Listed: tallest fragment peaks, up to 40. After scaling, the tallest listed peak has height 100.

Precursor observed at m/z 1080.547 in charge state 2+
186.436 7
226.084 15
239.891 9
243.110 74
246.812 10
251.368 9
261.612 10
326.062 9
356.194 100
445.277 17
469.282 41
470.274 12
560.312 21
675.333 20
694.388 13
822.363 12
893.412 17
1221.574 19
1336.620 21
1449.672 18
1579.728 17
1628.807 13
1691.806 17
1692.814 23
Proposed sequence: NQLIIEIDSLQAM(ox)N(deam)DGLQK - almost certain, 98%
PTMs: oxidation on M13 and deamidation on N14
Calculated monoisotopic mass: 2159.0780 Da
Share of listed intensity explained: 82%
Cleavages seen: 11 of 18
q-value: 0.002
Residues the ladder does not order: N1-Q2, I5-E6, S9-Q11, G16-K19
Ions assigned: 226.084 -> b(2)-NH3 | 243.110 -> b(2) | 356.194 -> b(3) | 445.277 -> y(4) | 469.282 -> b(4) | 560.312 -> y(5) | 675.333 -> y(6) | 694.388 -> b(6)-NH3 | 822.363 -> y(7) | 893.412 -> y(8) | 1221.574 -> y(11) | 1336.620 -> y(12) | 1449.672 -> y(13) | 1691.806 -> y(15) | 1692.814 -> y(15) 13C

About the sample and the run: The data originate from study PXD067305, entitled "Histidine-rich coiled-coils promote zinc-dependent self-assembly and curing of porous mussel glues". The sample is from Mytilus edulis. The study examines a histidine-rich mussel foot protein (mefp-12) and its role in zinc-dependent assembly and curing of mussel adhesive plaques. Gel bands of mussel glue proteins were analysed by proteomics to identify proteins. The peptides come from proteins digested with trypsin. Acquired on Orbitrap Fusion.